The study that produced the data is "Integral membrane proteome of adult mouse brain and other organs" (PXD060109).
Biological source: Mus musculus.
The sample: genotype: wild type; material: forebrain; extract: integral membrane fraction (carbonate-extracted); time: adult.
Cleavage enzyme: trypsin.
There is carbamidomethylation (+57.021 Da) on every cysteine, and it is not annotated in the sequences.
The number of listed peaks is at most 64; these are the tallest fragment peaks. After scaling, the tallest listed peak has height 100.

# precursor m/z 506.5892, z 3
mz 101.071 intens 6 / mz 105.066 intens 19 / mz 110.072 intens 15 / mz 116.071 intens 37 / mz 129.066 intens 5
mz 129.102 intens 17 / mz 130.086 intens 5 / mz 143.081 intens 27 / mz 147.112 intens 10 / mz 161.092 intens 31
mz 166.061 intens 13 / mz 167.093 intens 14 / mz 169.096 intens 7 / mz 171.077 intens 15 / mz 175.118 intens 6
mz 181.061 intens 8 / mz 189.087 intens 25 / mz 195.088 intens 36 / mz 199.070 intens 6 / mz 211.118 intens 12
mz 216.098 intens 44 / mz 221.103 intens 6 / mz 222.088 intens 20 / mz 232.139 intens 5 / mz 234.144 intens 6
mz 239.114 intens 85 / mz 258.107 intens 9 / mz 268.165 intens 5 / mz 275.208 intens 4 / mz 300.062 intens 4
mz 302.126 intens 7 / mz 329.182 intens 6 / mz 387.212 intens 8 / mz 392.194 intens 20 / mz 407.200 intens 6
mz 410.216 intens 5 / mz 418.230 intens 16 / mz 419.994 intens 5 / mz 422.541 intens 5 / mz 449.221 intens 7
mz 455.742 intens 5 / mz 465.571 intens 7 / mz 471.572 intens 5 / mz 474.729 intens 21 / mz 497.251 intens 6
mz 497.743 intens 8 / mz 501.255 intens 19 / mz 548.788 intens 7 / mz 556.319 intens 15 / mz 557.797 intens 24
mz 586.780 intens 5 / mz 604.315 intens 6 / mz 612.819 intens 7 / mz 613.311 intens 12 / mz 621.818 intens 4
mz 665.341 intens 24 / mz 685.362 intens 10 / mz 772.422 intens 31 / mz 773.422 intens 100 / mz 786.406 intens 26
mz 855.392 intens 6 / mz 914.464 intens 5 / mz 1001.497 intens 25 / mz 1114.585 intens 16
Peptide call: STSQLSQTESGHKK
Chance of being right: 0.99
Lower-ranked matches: none in contention
Modifications: none | Formula: C61H104N20O25 | Theoretical neutral mass: 1516.7481 Da | Explained intensity: 35% | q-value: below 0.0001 | Protein: Regulating synaptic membrane exocytosis protein 1 (Rims1, Q99NE5) | Taxon: Mus musculus | Order taken from the database: S1-T2, S10-H12
Ion assignments:
147.112,y1
275.208,y2
556.319,y5
685.362,y6
786.406,y7
914.464,y8
1001.497,y9
501.255,y9(2+)
1114.585,y10
557.797,y10(2+)
621.818,y11(2+)
665.341,y12(2+)
189.087,b2
129.102,y1-H2O
130.086,y1-NH3
449.221,y8-NH3(2+)
548.788,y10-H2O(2+)
612.819,y11-H2O(2+)
613.311,y11-NH3(2+)
171.077,b2-H2O
258.107,b3-H2O
161.092,a2
329.182,internal-SQL
410.216,internal-SGHK
101.071,Imm-Q
110.072,Imm-H